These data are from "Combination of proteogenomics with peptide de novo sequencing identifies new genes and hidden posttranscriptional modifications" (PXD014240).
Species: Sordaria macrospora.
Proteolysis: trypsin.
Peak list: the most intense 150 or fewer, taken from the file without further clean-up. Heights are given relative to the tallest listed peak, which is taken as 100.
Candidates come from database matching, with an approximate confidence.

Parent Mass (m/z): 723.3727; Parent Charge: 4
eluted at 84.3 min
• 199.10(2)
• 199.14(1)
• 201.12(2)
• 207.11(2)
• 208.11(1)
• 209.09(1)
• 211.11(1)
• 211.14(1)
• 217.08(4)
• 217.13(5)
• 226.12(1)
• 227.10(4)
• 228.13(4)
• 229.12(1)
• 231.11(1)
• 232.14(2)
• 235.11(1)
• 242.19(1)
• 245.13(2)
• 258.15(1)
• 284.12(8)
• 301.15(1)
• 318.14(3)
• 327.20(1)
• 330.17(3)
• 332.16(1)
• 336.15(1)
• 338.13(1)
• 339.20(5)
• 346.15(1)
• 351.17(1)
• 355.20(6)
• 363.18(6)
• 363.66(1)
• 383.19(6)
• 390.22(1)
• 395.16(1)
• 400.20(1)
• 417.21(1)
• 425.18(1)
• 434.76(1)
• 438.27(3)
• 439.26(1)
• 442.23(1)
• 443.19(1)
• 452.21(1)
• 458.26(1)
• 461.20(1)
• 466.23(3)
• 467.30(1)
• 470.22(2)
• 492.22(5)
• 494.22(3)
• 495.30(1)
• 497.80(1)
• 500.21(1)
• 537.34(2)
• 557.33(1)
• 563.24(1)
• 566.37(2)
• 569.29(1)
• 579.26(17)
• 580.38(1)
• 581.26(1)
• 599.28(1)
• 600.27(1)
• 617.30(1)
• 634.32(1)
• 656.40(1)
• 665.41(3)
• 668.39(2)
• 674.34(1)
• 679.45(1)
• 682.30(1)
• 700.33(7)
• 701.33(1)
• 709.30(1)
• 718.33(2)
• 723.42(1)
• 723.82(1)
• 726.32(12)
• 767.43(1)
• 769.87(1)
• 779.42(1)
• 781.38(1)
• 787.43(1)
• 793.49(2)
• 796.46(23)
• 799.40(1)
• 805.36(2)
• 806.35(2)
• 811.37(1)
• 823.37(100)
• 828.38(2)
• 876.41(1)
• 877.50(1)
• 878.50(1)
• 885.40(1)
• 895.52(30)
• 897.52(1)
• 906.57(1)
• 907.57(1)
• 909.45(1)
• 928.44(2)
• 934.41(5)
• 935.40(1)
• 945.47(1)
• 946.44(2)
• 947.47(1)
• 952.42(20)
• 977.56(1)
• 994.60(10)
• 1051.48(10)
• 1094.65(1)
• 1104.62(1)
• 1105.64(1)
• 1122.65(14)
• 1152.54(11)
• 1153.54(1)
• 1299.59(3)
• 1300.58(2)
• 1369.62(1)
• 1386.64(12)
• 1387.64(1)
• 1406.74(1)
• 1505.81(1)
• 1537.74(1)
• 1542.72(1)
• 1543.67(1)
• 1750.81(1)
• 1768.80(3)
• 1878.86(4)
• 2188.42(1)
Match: TDLKPLQVVQPEGVSFTVEPFSEMGR
Match probability: 0.99
Elemental formula: C129H204N32O41S; Calculated mass: 2889.4582 Da; Matched intensity: 84%; Cleavages seen: 20 of 25; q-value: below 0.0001; From protein: Amine oxidase (SMACR_08598, A0A8S8ZVK4); Residues the ladder does not order: T1-D2, P5-L6, P11-E12, G13-V14, G25-R26
Peak assignments:
232.14 y2
363.18 y3
492.22 y4
579.26 y5
726.32 y6
363.66 y6^2
823.37 y7
952.42 y8
1051.48 y9
1152.54 y10
1299.59 y11
1386.64 y12
1542.72 y14
1768.80 y16
217.08 b2
330.17 b3
458.26 b4
668.39 b6
796.46 b7
895.52 b8
994.60 b9
497.80 b9^2
1122.65 b10
346.15 y3-NH3
709.30 y6-NH3
805.36 y7-H2O
806.35 y7-NH3
934.41 y8-H2O
935.40 y8-NH3
1369.62 y12-NH3
1750.81 y16-H2O
876.41 y16-NH3^2
1878.86 y17-H2O
779.42 b7-NH3
390.22 b7-NH3^2
877.50 b8-H2O
439.26 b8-H2O^2
977.56 b9-NH3
1104.62 b10-H2O
1105.64 b10-NH3
787.43 b15-H2O^2
1094.65 a10
199.14 internal VV
201.12 internal TV
207.11 internal SF-CO
209.09 internal PE-H2O
211.14 internal PL
217.13 internal PF-CO
226.12 internal QP
227.10 internal PE
228.13 internal QV
229.12 internal DL
235.11 internal SF
242.19 internal LK
245.13 internal PF
284.12 internal PEG
318.14 internal SFT-H2O
327.20 internal QVV
332.16 internal PFS
336.15 internal SFT
339.20 internal PLQ
383.19 internal PEGV
438.27 internal PLQV
461.20 internal EPFS
467.30 internal KPLQ
470.22 internal PEGVS
537.34 internal PLQVV
878.50 b8-H2O 13C
1153.54 y10 13C
1387.64 y12 13C